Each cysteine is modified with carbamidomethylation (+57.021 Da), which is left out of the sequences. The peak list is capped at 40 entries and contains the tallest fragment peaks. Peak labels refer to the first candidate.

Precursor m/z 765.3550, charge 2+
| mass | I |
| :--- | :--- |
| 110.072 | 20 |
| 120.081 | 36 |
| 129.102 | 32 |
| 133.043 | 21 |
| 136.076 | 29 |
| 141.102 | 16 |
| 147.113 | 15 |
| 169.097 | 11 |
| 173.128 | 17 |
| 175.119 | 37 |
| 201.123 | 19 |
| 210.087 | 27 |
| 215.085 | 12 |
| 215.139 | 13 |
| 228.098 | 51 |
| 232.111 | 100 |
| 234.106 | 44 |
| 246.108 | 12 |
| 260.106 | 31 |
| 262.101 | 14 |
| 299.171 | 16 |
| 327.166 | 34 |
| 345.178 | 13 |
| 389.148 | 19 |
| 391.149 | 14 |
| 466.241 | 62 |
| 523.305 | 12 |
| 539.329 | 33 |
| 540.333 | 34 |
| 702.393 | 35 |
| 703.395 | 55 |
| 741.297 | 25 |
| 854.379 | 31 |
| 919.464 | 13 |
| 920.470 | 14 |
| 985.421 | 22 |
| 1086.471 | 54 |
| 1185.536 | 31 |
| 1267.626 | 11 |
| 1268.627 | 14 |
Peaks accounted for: {"y1+": 175.119, "y4+": 466.241, "y6+": 741.297, "y7+": 854.379, "y8+": 985.421, "y9+": 1086.471, "y10+": 1185.536, "b3+": 246.108, "b4+": 345.178, "b3-H2O+": 228.098, "b4-H2O+": 327.166, "int LCD": 389.148, "C(cam) immonium": 133.043, "Y immonium": 136.076}
Assignment: GSTVVTMLCDGAYR
Certainty: secure, 99%
Mods: only the fixed ones | Mass error: -3.9 ppm | Share of listed intensity explained: 40% | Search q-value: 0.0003 | Source protein: Cysteine synthase 1 (cys-17, Q7RYW6) | Protein positions: 332-345 | Residues whose order the peaks leave open: G1-T3, C9-D10, G11-Y13

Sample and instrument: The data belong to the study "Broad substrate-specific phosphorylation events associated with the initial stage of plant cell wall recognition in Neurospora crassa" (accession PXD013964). Organism of origin: Neurospora crassa. Conditions of this sample: strain: FGSC 2489; genotype: wild type; medium: Vogel's salts, pre-grown on 2% sucrose; treatment: glucomannodextrins; dose: 2 mM; time: 2 minute. Proteolysis: trypsin. Spectrometer: Q Exactive.